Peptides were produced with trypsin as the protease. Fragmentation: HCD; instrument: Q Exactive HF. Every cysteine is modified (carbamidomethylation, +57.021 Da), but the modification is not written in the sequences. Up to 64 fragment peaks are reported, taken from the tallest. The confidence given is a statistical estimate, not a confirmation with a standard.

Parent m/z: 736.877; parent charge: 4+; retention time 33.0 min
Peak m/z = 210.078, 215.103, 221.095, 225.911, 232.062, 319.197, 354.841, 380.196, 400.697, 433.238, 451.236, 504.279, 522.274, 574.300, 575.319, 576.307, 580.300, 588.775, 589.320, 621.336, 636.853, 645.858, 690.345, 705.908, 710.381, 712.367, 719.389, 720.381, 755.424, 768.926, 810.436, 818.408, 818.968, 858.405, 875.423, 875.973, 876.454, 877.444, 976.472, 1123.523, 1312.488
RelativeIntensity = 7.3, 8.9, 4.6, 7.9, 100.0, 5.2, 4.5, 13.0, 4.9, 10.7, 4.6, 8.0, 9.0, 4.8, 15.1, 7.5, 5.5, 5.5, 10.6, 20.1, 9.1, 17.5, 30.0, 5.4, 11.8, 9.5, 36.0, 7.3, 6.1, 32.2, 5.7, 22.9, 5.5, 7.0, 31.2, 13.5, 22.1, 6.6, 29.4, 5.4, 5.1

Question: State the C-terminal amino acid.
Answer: Lysine (K)

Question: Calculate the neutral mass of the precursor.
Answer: 2943.479 Da; that is (m/z − 1.00728) times 4.

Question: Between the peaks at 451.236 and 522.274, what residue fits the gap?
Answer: The residue matching the gap of 71.038 is alanine (A), residue mass 71.037.

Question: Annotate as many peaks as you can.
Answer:
mz,ion
215.10,internal VD
319.20,y3+
380.20,b3+
400.70,y8-H2O++
433.24,y4+
451.24,b4+
504.28,y5+
522.27,b5+
575.32,y6+
580.30,b11-H2O++
588.78,y12-H2O++
589.32,b11++
621.34,b6+
636.85,b12-H2O++
645.86,b12++
690.35,y7+
710.38,b13-H2O++
719.39,b13++
768.93,b14++
818.41,y8+
858.41,y9-NH3+
875.42,y9+
875.97,b16++
976.47,y10+
1123.52,y11+

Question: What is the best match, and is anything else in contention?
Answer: ELHAAVKPTETLFVVDAM[+15.9949]TGQDAANTAK
Match probability: 99%

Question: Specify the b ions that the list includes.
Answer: b3, b4, b5, b6, b11, b12, b13, b14 and b16.

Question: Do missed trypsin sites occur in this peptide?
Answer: Count: 0.